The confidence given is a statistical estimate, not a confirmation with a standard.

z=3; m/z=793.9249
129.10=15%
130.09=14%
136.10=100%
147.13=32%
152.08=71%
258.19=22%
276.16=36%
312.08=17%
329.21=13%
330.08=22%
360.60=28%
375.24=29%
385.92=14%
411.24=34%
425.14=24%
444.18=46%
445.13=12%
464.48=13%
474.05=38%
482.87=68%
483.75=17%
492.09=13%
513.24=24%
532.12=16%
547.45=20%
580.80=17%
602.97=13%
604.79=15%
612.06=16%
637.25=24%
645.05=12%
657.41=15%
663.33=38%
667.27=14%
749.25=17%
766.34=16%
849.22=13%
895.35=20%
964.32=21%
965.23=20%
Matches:
#1 RT(+79.97)ADS(+79.97)S(+79.97)S(+79.97)SEDEEEYVVEK | 0.20
#2 RT(+79.97)ADS(+79.97)SS(+79.97)S(+79.97)EDEEEYVVEK | 0.20
#3 RT(+79.97)ADS(+79.97)S(+79.97)SS(+79.97)EDEEEYVVEK | 0.20
#4 RT(+79.97)ADSS(+79.97)S(+79.97)S(+79.97)EDEEEYVVEK | 0.15
The site of the modification is ambiguous.
Fragment assignments under the best match: 147.13 = y1; 276.16 = y2; 375.24 = y3; 474.05 = y4; 637.25 = y5; 766.34 = y6; 895.35 = y7; 258.19 = y2-H2O; 749.25 = y6-NH3; 612.06 = b9-H2O^2+; 129.10 = a1 or y1-H2O; 136.10 = Imm-Y

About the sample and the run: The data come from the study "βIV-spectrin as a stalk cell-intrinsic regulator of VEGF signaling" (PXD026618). organism=Mus musculus. Sample details: material: endothelial cells; extract: phosphopeptide enrichment, TiO2. Instrument used: Orbitrap Fusion Lumos. Low-resolution MS/MS; allow 0.5 m/z on fragment masses.